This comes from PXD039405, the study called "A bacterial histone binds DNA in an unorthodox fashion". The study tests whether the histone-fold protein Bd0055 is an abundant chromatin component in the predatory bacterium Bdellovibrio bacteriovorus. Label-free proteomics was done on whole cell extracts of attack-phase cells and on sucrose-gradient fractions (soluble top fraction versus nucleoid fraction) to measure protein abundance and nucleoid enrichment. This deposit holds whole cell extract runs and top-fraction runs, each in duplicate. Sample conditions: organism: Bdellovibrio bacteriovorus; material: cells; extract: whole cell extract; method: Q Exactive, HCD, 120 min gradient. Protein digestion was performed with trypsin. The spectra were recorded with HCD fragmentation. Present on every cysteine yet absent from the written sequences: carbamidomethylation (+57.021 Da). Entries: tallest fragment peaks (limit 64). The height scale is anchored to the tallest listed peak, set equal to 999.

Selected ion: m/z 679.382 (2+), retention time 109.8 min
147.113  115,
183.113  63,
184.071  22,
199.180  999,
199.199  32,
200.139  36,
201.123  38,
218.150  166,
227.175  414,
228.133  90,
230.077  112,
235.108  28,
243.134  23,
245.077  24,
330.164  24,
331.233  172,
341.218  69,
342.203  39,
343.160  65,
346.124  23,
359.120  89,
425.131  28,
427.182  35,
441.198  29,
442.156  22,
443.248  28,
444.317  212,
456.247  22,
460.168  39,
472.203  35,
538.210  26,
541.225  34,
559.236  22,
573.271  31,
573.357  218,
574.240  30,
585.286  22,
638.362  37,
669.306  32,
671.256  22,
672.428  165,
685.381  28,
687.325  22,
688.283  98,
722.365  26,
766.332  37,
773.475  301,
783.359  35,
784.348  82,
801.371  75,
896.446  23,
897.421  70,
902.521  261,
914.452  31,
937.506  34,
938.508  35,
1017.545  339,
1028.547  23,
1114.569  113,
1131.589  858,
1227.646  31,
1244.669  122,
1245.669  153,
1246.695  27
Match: ILNDETVELLAK
Confidence in the match: probable
Could also be: IINDETVEILAK, outside chance
Mods: none | Bonds covered: 11 of 11 | Precursor neutral mass: 1356.749 Da | Residues the ladder does not order: none
Identified fragments for the first candidate: a_2 at 199.180; y_10 at 1131.589; b_2 at 227.175; y_9 at 1017.545; y_7 at 773.475; y_8 at 902.521; y_5 at 573.357; y_4 at 444.317; y_3 at 331.233; y_2 at 218.150; y_6 at 672.428; y_11 isotope at 1245.669; y_11 at 1244.669; y_1 at 147.113; y_10-NH3 at 1114.569; int ND at 230.077; int LN at 228.133; int NDE at 359.120; b_8-NH3 at 897.421; b_3 at 341.218; int LND at 343.160; int NDET at 460.168; int VEL at 342.203; y_2-NH3 at 201.123; y_2-H2O at 200.139; int LNDE at 472.203; b_6-NH3 at 669.306; b_8 at 914.452; y_11-NH3 at 1227.646; y_8-NH3++ at 443.248; int DE at 245.077; int ETV at 330.164; int EL at 243.134; int DET at 346.124; b_5 at 585.286; b_4 at 456.247